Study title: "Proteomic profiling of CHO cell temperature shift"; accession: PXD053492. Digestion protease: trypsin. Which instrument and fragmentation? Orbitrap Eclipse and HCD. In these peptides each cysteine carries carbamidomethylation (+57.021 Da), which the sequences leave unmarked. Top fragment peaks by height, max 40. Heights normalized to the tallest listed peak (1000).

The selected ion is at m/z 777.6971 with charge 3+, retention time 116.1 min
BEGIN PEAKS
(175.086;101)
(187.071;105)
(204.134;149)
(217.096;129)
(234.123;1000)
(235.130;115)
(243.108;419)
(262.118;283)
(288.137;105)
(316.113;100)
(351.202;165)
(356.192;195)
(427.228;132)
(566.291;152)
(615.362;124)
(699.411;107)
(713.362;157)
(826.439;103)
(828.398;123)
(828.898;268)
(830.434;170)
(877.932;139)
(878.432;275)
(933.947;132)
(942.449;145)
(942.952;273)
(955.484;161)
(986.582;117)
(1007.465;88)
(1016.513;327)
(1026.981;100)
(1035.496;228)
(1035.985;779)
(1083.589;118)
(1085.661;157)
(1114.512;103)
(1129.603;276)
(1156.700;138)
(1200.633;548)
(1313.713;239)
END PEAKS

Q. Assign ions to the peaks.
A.
y2 +GK 204.134
y3 +F 351.202
y5 +SQ 566.291
y6 +F 713.362
y7 +L 826.439
y8 +E 955.484
y9 +K 1083.589
y14++ 828.398
y15++ +V 877.932
y16++ +E 942.449
y18++ +GE 1035.496
b2 +NF 262.118
y16-NH3++ 933.947
y18-NH3++ 1026.981
a2 234.123
int. GEE 316.113
y15++ 13C 878.432
y16++ 13C 942.952

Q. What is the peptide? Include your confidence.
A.
  NFGEEVDDDNLKELFSQFGK [0.99]

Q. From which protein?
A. Polyadenylate-binding protein (Pabpc4, A0A8C2MFB6), residues 197 to 216 (shared; other genes: 1).

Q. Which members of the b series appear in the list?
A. b2.